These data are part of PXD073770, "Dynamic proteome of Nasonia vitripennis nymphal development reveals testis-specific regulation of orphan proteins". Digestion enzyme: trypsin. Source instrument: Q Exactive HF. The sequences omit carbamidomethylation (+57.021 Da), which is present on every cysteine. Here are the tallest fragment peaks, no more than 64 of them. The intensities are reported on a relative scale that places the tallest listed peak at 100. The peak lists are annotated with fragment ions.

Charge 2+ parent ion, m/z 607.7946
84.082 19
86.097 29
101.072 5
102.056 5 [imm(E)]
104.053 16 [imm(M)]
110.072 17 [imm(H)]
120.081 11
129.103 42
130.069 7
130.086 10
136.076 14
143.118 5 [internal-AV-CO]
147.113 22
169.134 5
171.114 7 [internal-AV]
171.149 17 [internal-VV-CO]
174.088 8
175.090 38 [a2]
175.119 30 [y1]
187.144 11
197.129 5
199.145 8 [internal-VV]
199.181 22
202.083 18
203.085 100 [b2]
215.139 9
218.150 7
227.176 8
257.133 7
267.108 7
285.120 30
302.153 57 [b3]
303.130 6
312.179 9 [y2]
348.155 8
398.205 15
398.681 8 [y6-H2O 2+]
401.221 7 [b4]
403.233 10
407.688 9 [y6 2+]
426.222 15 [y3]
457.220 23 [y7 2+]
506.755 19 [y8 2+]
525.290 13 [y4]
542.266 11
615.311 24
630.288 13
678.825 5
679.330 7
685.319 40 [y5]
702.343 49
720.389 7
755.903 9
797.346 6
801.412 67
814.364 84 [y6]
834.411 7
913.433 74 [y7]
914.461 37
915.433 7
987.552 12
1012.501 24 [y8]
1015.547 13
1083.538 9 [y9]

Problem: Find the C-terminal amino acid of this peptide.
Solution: Arginine, written R.

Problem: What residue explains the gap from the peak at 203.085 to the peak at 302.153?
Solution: Taking the difference yields 99.068, in agreement with valine (V), residue mass 99.068.

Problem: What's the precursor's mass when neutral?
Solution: 1213.575 Da, i.e. (m/z − 1.00728) × 2.

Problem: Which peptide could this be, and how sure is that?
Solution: MAVVECVNHR
Certainty: 99%

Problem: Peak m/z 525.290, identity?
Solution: The ion y4 accounts for m/z 525.290: the last 4 residues (VNHR), charge 1+.